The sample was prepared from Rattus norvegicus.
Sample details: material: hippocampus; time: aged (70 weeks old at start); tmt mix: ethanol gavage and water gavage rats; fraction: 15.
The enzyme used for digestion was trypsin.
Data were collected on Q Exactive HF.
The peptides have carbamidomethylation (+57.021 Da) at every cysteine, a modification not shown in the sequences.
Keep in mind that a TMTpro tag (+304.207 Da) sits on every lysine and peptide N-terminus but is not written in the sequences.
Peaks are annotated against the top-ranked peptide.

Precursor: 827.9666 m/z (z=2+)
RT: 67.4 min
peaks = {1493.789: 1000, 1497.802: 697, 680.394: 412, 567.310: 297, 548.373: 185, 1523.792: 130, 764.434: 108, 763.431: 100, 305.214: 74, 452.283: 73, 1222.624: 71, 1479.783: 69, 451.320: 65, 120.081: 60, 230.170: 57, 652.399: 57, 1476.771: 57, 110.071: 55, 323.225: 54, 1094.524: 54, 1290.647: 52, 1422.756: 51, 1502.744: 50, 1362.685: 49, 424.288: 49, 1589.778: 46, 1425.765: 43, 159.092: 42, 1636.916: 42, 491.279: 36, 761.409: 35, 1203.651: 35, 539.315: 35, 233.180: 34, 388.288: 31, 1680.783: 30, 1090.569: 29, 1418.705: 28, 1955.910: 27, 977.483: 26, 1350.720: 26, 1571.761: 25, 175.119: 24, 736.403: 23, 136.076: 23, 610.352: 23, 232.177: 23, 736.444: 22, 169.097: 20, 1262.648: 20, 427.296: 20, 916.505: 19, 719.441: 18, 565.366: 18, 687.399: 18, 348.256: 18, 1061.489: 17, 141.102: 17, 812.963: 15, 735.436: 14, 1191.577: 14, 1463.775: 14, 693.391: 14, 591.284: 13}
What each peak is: {"y1 +K": 451.320, "y4 +GSG": 652.399, "y7 +SE(na)S": 977.483, "y8 +L": 1090.569, "y9 +L": 1203.651, "b1 +F": 452.283, "b2 +L": 565.366, "b5 +LSE(na)": 916.505, "a1": 424.288, "imm(F)": 120.081, "intact tag": 305.214}
Plausible peptides:
1. FLLSESGSGK plus a sodium ion in place of a proton (+21.982 Da), site not determined (40%)